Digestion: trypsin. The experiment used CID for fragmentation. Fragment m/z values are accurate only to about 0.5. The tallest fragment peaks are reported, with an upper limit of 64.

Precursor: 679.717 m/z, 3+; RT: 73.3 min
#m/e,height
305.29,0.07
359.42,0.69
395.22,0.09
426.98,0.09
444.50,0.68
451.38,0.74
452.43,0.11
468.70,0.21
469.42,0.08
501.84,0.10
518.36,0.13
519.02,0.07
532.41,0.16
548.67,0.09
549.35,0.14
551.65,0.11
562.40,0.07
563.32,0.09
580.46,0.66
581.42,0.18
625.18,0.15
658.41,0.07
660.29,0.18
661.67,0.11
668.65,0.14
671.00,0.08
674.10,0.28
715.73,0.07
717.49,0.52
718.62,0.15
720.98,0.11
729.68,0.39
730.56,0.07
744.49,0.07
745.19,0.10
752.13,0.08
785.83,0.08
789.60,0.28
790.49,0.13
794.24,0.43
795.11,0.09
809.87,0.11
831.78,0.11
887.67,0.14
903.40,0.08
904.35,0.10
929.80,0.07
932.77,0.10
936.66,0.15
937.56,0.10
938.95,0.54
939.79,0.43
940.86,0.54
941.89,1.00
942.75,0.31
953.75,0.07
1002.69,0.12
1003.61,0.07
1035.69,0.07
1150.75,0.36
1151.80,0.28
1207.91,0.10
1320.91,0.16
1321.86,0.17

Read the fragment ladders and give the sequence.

The precursor has m/z 679.717 and charge 3+, which gives a neutral mass of 2036.129 Da.

For the y series, read from the C-terminus and start from water plus a proton (19.018):
y1 451.38: +432.36 = K(+304.21)
y2 580.46: +129.08 = E
y3 717.49: +137.03 = H
y5 887.67: +170.18 = maybe A + V, or G + L/I; order not shown
y6 1002.69: +115.02 = D
From the last y ion up to MH+: 1034.45 = an open gap

The b ladder begins at 1.007 (a proton) and is read from the N-terminus:
b? 532.41: +531.40 = maybe A + R, or L/I + N, or Q + V, after taking off the terminal +304.21; order not shown
b? 660.29: +127.88 = Q
b? 789.60: +129.31 = E
b? 936.66: +147.06 = F
b? 1035.69: +99.03 = V
b? 1150.75: +115.06 = D
b? 1207.91: +57.16 = G
b? 1320.91: +113.00 = L/I
How far from the last b ion to MH+ minus water? 698.22 = an open gap

Result: [531.40]QEFVDGLHEK(+304.21), incomplete where a mass is shown. Any L could be I.

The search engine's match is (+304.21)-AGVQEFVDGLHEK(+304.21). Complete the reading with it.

531.40 Da is (+304.21)-AGV, whose residues add up to 531.334.
Its calculated mass is 2036.119 Da, and the precursor gives 2036.129.

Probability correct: 0.99
Peak annotations: y3^2 359.42 | y5^2 444.50 | y1 451.38 | y1 iso1 452.43 | b6^2 468.70 | y6^2 501.84 | b7^2 518.36 | b3 532.41 | y7^2 551.65 | y2-18 562.40 | y2-17 563.32 | y2 580.46 | y2 iso1 581.42 | y8^2 625.18 | b4 660.29 | prec-18^3 674.10 | y3 717.49 | y3 iso1 718.62 | b11^2 729.68 | y10-18^2 744.49 | b5 789.60 | b5 iso1 790.49 | b12^2 794.24 | y12^2 831.78 | y5 887.67 | b6 936.66 | b6 iso1 937.56 | y6 1002.69 | y6 iso1 1003.61 | b7 1035.69 | b8 1150.75 | b8 iso1 1151.80 | b9 1207.91 | b10 1320.91